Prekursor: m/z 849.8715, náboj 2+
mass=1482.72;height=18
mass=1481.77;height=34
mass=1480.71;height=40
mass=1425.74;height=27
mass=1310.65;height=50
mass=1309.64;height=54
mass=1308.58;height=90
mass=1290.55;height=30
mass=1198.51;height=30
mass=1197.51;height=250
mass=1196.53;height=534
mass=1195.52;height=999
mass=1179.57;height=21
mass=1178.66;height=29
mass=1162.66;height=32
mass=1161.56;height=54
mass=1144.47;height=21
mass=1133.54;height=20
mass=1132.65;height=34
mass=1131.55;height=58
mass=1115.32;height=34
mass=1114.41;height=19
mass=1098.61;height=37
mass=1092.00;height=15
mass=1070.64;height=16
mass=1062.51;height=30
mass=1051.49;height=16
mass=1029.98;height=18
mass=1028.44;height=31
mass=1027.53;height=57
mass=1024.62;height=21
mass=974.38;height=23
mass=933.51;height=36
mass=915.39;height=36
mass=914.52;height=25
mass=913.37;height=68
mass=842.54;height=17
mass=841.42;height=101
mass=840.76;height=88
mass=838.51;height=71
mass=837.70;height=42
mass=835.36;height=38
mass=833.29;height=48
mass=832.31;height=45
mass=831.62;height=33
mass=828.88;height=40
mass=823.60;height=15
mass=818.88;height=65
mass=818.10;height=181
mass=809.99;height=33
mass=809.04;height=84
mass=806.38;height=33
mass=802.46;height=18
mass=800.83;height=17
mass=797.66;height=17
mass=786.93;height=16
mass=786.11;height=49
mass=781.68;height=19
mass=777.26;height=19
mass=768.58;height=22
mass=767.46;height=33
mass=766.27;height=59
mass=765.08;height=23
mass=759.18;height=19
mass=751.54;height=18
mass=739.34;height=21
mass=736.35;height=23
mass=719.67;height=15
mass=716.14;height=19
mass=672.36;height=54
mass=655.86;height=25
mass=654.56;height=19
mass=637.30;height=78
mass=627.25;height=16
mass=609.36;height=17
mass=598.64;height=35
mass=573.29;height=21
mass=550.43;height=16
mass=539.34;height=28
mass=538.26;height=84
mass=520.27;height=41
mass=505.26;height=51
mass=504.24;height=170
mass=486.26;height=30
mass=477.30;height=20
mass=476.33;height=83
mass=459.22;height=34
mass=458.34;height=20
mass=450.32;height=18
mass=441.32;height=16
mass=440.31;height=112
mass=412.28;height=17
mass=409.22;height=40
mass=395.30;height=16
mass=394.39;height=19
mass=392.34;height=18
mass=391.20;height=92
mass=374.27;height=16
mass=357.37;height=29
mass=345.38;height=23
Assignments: y3 (409.22), y4 (538.26), y5 (637.30), y6 (766.27), y7 (913.37), y8 (1027.53), y9 (1098.61), y10 (1195.52), y11 (1308.58), y13 (1480.71), b4 (391.20), b5 (504.24), b7 (672.36), b9 (933.51), b10 (1062.51), b11 (1161.56), b12 (1290.55), y4-H2O (520.27), b5-H2O (486.26), b9-H2O (915.39), b11-NH3 (1144.47), a5 (476.33), a6 (573.29), prec-H2O++ (840.76), b4 13C (392.34), b5 13C (505.26), y4 13C (539.34), y6 13C (767.46), y7 13C (914.52), y8 13C (1028.44), b11 13C (1162.66), y10 13C (1196.53), y11 13C (1309.64), y13 13C (1481.77)
Match: M[+15.9949]AGDLPANFEVEM[+15.9949]DK
Confidence: 0.99
Matched intensity: 58%
Bonds covered: 10 of 14
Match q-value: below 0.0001
Residues the ladder does not order: M1-A2, G3-D4, M13-K15

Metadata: The study's record names Bathymodiolus thermophilus and Bathymodiolus azoricus. Sample conditions: material: gill tissue. The enzyme used for digestion was trypsin. The fragment scans are low resolution (about ±0.5 m/z).